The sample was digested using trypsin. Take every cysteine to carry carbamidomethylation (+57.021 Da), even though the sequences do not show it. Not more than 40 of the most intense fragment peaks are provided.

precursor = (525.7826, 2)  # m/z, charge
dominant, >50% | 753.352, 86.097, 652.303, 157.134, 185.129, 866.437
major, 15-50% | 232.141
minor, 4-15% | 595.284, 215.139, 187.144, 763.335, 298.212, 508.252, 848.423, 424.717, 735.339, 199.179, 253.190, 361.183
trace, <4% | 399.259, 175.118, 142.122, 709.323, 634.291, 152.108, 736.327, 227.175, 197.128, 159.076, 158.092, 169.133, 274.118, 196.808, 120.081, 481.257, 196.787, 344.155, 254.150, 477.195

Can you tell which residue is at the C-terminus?
It is arginine (R).

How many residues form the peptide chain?
10 residues long.

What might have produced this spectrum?
ALLTGSFEGR
Confidence in the match: 0.99

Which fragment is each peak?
{"L/I immonium": 86.10, "F immonium": 120.08, "a2": 157.13, "y1-NH3": 158.09, "internal TG": 159.08, "y1": 175.12, "b2": 185.13, "internal LT-CO": 187.14, "internal LT-H2O": 197.13, "internal LL-CO": 199.18, "internal LT": 215.14, "internal LL": 227.18, "y2": 232.14, "b3": 298.21, "y3-NH3": 344.16, "y3": 361.18, "b4": 399.26, "y8-H2O++": 424.72, "y9-H2O++": 481.26, "y4": 508.25, "y5": 595.28, "y6-H2O": 634.29, "y6": 652.30, "y7-H2O": 735.34, "y7-NH3": 736.33, "y7": 753.35, "y8-H2O": 848.42, "y8": 866.44}